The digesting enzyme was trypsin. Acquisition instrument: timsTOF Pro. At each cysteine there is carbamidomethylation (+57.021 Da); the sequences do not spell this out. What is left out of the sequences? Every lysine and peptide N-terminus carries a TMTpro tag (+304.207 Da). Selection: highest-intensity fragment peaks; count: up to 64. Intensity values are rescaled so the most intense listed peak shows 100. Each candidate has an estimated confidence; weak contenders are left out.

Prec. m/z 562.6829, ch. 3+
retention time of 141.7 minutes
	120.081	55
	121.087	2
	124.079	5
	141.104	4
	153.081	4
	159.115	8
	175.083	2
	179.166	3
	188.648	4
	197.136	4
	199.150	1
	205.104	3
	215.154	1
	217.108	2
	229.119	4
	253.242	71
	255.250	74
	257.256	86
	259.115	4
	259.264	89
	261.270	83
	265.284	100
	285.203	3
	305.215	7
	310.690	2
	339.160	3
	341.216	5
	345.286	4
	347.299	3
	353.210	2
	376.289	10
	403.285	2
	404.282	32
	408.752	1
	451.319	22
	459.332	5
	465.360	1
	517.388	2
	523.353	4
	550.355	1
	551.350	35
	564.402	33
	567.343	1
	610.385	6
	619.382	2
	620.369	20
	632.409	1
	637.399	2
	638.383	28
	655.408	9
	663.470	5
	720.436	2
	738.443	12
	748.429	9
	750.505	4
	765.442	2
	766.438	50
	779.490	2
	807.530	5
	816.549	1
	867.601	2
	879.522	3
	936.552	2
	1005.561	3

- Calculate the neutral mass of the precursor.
  The m/z less the proton mass (1.00728), all multiplied by 3, is 1685.027 Da.

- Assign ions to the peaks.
  y1 +K = 451.319; y2 +L = 564.402; y3 +V = 663.470; y4 +S = 750.505; y5 +G = 807.530; b1 +V = 404.282; b2 +F = 551.350; b3 +S = 638.383; b4 +Q = 766.438; b5 +L = 879.522; b6 +G = 936.552; b3-H2O = 620.369; b4-H2O = 748.429; b7-H2O = 1005.561; a1 = 376.289; a2 = 523.353; a3 = 610.385; a4 = 738.443; imm(F) = 120.081; cleaved tag = 305.215

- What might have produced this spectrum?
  {"VFSQLGSVLK": "very high, 99%"}

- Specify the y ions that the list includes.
  y1, y2, y3, y4 and y5.

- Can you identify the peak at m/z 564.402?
  m/z: 564.402 | Ion: y2 | Description: the last 2 residues (LK), charge 1+

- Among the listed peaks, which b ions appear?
  b1, b2, b3, b4, b5 and b6.

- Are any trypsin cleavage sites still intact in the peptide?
  No.